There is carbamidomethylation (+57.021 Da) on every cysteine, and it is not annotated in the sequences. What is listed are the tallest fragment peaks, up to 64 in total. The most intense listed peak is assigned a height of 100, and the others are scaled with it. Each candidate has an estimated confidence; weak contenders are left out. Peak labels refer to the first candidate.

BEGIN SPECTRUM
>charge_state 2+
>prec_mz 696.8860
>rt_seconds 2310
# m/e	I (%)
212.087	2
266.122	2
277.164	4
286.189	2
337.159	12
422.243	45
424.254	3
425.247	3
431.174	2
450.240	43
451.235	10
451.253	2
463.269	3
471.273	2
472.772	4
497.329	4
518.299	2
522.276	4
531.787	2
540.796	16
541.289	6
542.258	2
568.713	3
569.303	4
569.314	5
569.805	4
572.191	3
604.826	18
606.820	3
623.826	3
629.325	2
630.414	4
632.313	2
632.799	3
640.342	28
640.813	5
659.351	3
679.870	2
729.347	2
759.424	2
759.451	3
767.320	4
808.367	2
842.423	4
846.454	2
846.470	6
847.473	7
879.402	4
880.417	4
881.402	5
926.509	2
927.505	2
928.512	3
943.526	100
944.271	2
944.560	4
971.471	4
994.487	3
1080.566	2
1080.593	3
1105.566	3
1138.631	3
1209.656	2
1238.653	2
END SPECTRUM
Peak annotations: y8 943.526, a5 422.243, b5 450.240, y12(2+) 640.342, y11(2+) 604.826, y9(2+) 540.796, int. AAGH 337.159, y7 846.470, y10(2+) 569.314, b9 879.402, b11 1105.566, y9 1080.593, y8-18(2+) 463.269, y6 759.451, y8-17 13C2 928.512, y9-18(2+) 531.787, y8-17 13C 927.505, y8-17 926.509, int. AGH 266.122
What it could be:
1. IAAGHPSMNLLLR [99%]
PTMs: none
Precursor mass error: -9.5 ppm
Backbone bonds with an ion: 9 of 12
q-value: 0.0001
Measured neutral mass: 1391.757 Da

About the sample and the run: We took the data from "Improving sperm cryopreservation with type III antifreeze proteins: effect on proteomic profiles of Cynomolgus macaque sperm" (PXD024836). The sample: organism: Macaca fascicularis; material: sperm. Proteolysis: trypsin. Spectra were acquired on timsTOF Pro.